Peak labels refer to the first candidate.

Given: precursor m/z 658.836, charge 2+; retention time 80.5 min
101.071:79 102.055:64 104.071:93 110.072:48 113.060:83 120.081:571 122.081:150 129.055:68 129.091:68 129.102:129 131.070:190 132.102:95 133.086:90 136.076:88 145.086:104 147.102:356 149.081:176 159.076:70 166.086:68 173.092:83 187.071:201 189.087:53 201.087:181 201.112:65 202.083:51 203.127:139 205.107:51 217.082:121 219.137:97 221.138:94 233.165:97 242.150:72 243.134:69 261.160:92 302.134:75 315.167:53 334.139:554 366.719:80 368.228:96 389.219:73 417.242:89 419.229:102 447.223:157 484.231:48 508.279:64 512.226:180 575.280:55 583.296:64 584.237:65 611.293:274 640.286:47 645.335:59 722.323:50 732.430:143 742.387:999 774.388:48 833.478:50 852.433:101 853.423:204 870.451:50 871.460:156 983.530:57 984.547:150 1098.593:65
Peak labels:
y(1)	132.102
y(3)	368.228
y(6)	645.335
y(7)	742.387
y(8)	870.451
y(9)	983.530
b(2)	187.071
b(3)	334.139
b(4)	447.223
b(5)	575.280
y(8)-NH3	853.423
a(2)	159.076
a(4)	419.229
internal FLQ	389.219
internal PGGYH	512.226
internal PGGYHV	611.293
imm(Q)	101.071
imm(E)	102.055
imm(H)	110.072
imm(F)	120.081
imm(Y)	136.076
Peptide matches:
1. GEFLQPGGYHVL 99%
Formula: C62H89N15O17; Explained intensity: 49%; Bonds covered: 7 of 11; Taxon: Homo sapiens; Precursor neutral mass: 1315.657 Da

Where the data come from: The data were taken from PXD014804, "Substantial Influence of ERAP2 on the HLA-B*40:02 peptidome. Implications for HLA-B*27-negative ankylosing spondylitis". Sample species: Homo sapiens. Sample details: strain: HMy2.C1R transfected with HLA-B*40:02; material: B lymphoblastoid cells; extract: HLA class I-bound peptides (W6/32 immunoaffinity, acid elution). Prep note: protease digestion skipped. Spectra from Q Exactive, fragmentation method HCD.